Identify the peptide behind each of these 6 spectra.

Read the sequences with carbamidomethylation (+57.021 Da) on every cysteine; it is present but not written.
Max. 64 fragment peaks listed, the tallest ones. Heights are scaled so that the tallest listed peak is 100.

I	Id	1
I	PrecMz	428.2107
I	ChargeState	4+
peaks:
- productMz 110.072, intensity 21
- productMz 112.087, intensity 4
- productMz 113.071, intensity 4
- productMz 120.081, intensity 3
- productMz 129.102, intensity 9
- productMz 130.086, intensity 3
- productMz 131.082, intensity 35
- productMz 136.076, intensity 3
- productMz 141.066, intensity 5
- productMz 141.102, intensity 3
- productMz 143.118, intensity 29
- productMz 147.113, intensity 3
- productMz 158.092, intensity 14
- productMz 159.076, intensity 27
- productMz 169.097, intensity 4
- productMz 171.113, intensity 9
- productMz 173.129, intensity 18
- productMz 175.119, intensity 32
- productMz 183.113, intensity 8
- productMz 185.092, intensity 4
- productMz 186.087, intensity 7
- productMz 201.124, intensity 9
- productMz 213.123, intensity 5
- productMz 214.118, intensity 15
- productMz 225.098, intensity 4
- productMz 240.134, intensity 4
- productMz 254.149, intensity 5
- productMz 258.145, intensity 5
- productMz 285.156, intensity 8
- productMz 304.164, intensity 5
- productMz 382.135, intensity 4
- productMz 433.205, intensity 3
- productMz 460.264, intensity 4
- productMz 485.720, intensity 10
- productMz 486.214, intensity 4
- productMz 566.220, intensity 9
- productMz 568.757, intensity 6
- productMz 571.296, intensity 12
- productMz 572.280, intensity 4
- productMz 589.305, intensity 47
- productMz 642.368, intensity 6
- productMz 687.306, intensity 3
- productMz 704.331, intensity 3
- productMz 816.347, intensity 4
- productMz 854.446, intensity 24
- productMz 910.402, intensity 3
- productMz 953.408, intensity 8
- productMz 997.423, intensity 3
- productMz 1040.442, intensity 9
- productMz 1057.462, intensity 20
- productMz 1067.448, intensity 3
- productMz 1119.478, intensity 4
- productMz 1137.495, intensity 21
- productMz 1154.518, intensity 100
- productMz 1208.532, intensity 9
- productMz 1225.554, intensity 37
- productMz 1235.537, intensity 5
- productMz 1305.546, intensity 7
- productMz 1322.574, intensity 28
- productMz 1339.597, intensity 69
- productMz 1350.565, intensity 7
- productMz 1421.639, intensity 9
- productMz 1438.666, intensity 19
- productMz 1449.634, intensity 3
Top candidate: ISAVNAPSHEDERER (near certain)
Modifications: none | Molecular formula: C69H112N24O27 | Error: +0.5 ppm | Explained intensity: 87% | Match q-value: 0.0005
Labelled peaks: 110.072 imm. H | 112.087 imm. R-NH3 | 131.082 internal SA-CO | 141.066 internal SA-H2O | 141.102 internal AP-CO | 143.118 internal AV-CO | 158.092 y1-NH3 | 159.076 internal SA | 169.097 internal AP | 171.113 internal AV | 173.129 a2 | 175.119 y1 | 183.113 b2-H2O | 185.092 internal PS | 186.087 internal NA | 201.124 b2 | 214.118 internal VN | 225.098 internal SH | 240.134 internal SAV-H2O | 254.149 b3-H2O | 258.145 internal SAV | 285.156 internal AVN | 304.164 y2 | 382.135 internal HED | 460.264 y3 | 485.720 y7^2+ | 566.220 internal PSHED | 568.757 y9-H2O^2+ | 571.296 y4-H2O | 572.280 y4-NH3 | 589.305 y4 | 687.306 y5-NH3 | 704.331 y5 | 816.347 y6-NH3 | 953.408 y7-NH3 | 1040.442 y8-NH3 | 1057.462 y8 | 1137.495 y9-NH3 | 1154.518 y9 | 1208.532 y10-NH3 | 1225.554 y10 | 1322.574 y11-NH3 | 1339.597 y11 | 1421.639 y12-NH3 | 1438.666 y12

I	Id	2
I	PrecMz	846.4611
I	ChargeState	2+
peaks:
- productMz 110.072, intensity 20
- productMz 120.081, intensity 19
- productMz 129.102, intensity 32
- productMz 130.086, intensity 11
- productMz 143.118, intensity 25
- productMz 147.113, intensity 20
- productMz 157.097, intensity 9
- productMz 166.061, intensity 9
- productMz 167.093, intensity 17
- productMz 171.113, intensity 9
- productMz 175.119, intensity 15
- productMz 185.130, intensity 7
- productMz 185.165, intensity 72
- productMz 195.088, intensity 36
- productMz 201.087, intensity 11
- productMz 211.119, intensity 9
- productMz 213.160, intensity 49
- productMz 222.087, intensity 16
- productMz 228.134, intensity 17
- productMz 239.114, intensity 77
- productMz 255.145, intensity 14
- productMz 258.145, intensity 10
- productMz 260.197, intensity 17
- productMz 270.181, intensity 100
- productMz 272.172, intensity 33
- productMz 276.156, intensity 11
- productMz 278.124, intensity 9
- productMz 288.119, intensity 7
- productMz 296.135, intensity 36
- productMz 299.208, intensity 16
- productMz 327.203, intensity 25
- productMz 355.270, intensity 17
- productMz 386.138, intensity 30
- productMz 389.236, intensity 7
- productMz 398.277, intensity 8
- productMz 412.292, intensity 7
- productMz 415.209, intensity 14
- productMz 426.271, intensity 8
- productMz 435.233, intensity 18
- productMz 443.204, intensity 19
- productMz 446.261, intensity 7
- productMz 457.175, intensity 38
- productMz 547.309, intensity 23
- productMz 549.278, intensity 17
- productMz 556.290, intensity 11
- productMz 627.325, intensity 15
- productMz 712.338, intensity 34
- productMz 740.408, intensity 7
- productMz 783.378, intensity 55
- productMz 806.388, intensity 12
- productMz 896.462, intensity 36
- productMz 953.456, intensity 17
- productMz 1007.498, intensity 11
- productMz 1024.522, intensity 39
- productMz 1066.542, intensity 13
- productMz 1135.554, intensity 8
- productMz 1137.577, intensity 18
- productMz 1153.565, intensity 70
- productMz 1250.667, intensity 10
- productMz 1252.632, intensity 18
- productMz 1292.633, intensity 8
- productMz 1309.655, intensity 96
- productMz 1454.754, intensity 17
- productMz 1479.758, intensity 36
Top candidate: IVGIGVEQLAYNYPR (near certain)
Modifications: none | Molecular formula: C78H122N20O22 | Error: +2.0 ppm | Explained intensity: 57% | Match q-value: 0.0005
Labelled peaks: 129.102 internal VG-CO | 143.118 internal GI-CO | 157.097 internal VG | 171.113 internal GI | 175.119 y1 | 185.130 internal LA | 185.165 a2 | 213.160 b2 | 228.134 internal GIG | 255.145 y2-NH3 | 270.181 b3 | 272.172 y2 | 327.203 internal VGIG | 435.233 y3 | 549.278 y4 | 712.338 y5 | 783.378 y6 | 896.462 y7 | 1007.498 y8-NH3 | 1024.522 y8 | 1135.554 y9-H2O | 1153.565 y9 | 1252.632 y10 | 1292.633 y11-NH3 | 1309.655 y11 | 1479.758 y13

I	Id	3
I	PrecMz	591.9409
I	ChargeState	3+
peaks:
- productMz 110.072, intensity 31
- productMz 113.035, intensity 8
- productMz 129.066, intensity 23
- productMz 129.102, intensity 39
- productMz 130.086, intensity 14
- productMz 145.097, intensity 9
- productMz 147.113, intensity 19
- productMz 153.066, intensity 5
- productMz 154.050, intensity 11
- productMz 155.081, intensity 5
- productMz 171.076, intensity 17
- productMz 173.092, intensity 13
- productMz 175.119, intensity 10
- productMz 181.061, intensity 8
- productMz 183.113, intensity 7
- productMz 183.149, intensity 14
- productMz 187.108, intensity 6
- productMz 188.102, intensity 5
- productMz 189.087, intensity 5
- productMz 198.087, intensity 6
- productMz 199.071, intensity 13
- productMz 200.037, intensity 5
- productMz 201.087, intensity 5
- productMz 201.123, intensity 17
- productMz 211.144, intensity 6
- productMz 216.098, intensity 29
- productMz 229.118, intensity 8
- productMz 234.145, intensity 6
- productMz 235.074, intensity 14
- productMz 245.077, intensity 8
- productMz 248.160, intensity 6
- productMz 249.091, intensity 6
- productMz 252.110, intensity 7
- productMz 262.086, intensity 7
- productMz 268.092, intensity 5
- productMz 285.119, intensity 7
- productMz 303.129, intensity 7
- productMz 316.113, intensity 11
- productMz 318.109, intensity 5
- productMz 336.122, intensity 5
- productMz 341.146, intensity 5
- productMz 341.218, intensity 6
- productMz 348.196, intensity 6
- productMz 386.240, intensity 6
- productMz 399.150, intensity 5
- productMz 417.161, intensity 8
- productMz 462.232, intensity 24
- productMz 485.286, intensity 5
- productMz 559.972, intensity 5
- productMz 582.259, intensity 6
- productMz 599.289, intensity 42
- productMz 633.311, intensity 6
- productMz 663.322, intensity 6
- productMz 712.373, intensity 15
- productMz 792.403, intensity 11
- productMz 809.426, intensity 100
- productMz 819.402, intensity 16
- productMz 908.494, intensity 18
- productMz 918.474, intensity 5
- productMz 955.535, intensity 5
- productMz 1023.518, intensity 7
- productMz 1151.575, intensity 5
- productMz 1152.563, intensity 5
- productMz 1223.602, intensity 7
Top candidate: TNSM[Oxidation]TAEDVPLHNNSK (near certain)
Modifications: oxidation on M4 | Molecular formula: C71H116N22O29S | Error: +0.5 ppm | Explained intensity: 71% | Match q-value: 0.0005
Labelled peaks: 110.072 imm. H | 129.102 y1-H2O | 130.086 y1-NH3 | 145.097 internal TA-CO | 147.113 y1 | 155.081 internal TA-H2O | 173.092 internal TA | 183.149 internal PL-CO | 188.102 a2 | 198.087 b2-H2O | 199.071 b2-NH3 | 201.087 internal AE | 211.144 internal PL | 216.098 b2 | 234.145 y2 | 235.074 internal SM[Oxidation] | 245.077 internal ED | 249.091 internal M[Oxidation]T | 252.110 internal HN | 285.119 b3-H2O | 303.129 b3 | 316.113 internal AED | 318.109 internal SM[Oxidation]T-H2O | 336.122 internal SM[Oxidation]T | 417.161 internal TAED | 462.232 y4 | 582.259 y5-NH3 | 599.289 y5 | 663.322 internal PLHNNS | 712.373 y6 | 792.403 y7-NH3 | 809.426 y7 | 908.494 y8 | 1023.518 y9 | 1152.563 y10 | 1223.602 y11

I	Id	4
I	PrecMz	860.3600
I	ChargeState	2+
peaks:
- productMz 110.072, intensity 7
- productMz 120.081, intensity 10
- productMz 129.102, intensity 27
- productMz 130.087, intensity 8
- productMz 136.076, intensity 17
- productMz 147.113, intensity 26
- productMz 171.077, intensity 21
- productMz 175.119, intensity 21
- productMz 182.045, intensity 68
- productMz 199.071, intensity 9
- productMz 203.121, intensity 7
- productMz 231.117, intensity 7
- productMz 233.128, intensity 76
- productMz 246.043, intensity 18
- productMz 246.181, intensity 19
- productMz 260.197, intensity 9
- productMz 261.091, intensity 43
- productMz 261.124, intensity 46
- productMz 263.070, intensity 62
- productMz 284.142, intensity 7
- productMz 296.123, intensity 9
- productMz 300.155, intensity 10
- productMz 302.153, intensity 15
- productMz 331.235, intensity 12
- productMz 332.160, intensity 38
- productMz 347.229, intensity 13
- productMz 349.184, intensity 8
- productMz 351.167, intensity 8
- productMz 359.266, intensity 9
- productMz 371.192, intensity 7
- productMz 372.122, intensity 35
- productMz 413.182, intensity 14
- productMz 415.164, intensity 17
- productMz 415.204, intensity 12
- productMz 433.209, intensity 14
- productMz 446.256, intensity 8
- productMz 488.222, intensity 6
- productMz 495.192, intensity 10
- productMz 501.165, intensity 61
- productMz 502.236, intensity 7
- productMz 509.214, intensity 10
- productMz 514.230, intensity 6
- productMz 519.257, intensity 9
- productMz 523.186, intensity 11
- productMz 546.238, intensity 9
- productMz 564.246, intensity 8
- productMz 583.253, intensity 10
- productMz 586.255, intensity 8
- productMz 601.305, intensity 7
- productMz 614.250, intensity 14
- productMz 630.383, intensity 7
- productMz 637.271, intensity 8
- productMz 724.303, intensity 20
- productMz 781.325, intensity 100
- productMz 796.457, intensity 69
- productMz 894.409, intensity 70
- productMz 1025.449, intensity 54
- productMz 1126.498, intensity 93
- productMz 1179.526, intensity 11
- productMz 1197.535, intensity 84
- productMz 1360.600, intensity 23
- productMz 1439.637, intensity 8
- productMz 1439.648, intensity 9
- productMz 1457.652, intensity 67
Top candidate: DM[Oxidation]PYATMLGSQCSSR (near certain)
Modifications: oxidation on M2 | Molecular formula: C68H110N20O26S3 | Error: -0.5 ppm | Explained intensity: 58% | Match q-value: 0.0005
Labelled peaks: 136.076 imm. Y | 175.119 y1 | 199.071 b2-CH4SO | 233.128 internal PY-CO | 261.124 internal PY | 263.070 b2 | 296.123 b3-CH4SO | 302.153 internal MLG | 332.160 y3-NH3 | 349.184 y3 | 433.209 internal PYAT | 495.192 a4 | 509.214 y4 | 523.186 b4 | 564.246 internal PYATM | 637.271 y5 | 724.303 y6 | 781.325 y7 | 894.409 y8 | 1025.449 y9 | 1126.498 y10 | 1179.526 y11-H2O | 1197.535 y11 | 1360.600 y12 | 1439.637 y13-H2O | 1457.652 y13

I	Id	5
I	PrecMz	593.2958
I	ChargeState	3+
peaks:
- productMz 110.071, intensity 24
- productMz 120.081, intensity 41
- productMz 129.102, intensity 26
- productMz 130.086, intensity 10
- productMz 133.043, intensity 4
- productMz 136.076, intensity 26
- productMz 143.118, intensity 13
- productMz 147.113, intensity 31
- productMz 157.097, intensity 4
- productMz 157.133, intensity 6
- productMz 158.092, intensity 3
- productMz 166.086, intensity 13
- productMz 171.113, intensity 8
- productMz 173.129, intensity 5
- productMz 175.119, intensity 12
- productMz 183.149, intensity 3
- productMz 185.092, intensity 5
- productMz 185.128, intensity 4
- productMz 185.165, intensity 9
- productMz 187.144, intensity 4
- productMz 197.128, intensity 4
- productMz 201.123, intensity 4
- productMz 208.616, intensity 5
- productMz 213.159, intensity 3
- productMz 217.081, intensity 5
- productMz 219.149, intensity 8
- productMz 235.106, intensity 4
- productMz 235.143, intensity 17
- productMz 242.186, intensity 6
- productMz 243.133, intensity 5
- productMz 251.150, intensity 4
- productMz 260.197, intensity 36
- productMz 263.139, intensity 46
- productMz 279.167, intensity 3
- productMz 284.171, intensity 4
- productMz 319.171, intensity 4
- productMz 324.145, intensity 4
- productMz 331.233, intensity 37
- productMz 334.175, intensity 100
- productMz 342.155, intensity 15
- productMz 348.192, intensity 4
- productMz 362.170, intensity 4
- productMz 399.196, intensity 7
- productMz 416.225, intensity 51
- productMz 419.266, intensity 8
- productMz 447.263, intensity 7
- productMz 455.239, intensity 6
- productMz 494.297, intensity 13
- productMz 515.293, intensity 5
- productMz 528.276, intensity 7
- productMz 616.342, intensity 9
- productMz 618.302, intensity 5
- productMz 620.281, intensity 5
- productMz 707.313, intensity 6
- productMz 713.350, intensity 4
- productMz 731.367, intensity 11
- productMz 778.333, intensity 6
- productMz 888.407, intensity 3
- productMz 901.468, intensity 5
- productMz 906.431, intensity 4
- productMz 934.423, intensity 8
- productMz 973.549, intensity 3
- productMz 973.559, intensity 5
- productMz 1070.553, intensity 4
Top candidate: GFHIYCVGLDTVPSGR (near certain)
Modifications: only the fixed ones | Molecular formula: C79H120N22O23S | Error: +2.2 ppm | Explained intensity: 34% | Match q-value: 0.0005
Labelled peaks: 110.071 imm. H | 120.081 imm. F | 133.043 imm. C(cam) | 136.076 imm. Y | 158.092 y1-NH3 | 175.119 y1 | 208.616 y4^2+ | 319.171 y3 | 324.145 b3-H2O | 342.155 b3 | 399.196 y4-NH3 | 416.225 y4 | 455.239 b4 | 515.293 y5 | 616.342 y6 | 618.302 b5 | 713.350 y7-H2O | 731.367 y7 | 778.333 b6 | 901.468 y9 | 906.431 a8 | 934.423 b8

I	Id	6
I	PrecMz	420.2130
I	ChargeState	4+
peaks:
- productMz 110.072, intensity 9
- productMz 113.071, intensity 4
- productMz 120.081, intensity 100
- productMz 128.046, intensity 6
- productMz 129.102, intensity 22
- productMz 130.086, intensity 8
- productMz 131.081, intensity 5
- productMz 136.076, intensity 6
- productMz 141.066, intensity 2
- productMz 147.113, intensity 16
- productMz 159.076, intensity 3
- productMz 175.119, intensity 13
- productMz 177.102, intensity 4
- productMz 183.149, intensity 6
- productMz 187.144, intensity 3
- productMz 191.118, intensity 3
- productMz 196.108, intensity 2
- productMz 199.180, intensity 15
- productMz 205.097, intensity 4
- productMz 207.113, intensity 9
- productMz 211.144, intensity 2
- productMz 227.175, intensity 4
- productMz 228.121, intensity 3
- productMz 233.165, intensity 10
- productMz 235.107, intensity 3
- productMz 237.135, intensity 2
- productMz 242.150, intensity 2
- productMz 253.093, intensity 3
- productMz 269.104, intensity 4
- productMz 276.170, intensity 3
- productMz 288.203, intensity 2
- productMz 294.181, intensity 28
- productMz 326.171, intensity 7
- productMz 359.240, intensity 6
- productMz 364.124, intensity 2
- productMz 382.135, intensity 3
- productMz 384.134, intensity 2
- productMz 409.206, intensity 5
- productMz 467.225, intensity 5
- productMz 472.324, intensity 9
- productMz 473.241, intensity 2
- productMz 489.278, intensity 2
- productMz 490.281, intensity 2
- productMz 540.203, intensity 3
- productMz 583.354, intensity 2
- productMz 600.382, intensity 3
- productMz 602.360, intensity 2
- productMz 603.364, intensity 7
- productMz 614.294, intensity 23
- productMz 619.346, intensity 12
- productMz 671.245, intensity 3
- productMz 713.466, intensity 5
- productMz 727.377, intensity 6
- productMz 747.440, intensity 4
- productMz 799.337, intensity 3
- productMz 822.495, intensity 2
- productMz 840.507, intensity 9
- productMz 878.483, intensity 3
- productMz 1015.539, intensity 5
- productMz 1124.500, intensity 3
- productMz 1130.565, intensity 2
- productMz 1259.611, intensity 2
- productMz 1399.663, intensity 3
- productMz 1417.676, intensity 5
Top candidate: IFGTEDHMKPIDFK (near certain)
Modifications: none | Molecular formula: C77H116N18O22S | Error: -0.2 ppm | Explained intensity: 63% | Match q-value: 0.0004
Labelled peaks: 110.072 imm. H | 120.081 imm. F | 129.102 y1-H2O | 130.086 y1-NH3 | 131.081 internal GT-CO | 141.066 internal GT-H2O | 147.113 y1 | 159.076 internal GT | 177.102 internal FG-CO | 183.149 internal PI-CO | 205.097 internal FG | 211.144 internal PI | 233.165 a2 | 253.093 internal DH | 269.104 internal HM | 276.170 y2-H2O | 294.181 y2 | 326.171 internal PID | 364.124 internal EDH-H2O | 382.135 internal EDH | 384.134 internal DHM | 409.206 y3 | 473.241 internal PIDF | 619.346 y5 | 747.440 y6 | 878.483 y7 | 1015.539 y8 | 1130.565 y9 | 1259.611 y10 | 1399.663 y12-H2O | 1417.676 y12

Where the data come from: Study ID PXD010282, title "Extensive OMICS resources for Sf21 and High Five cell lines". The study covers Spodoptera frugiperda and Trichoplusia ni. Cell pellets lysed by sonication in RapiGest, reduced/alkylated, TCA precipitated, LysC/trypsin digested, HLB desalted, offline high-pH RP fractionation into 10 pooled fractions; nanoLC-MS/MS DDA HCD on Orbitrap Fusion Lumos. Digest: trypsin. The software merged each recognised isotope cluster into one peak at charge 1.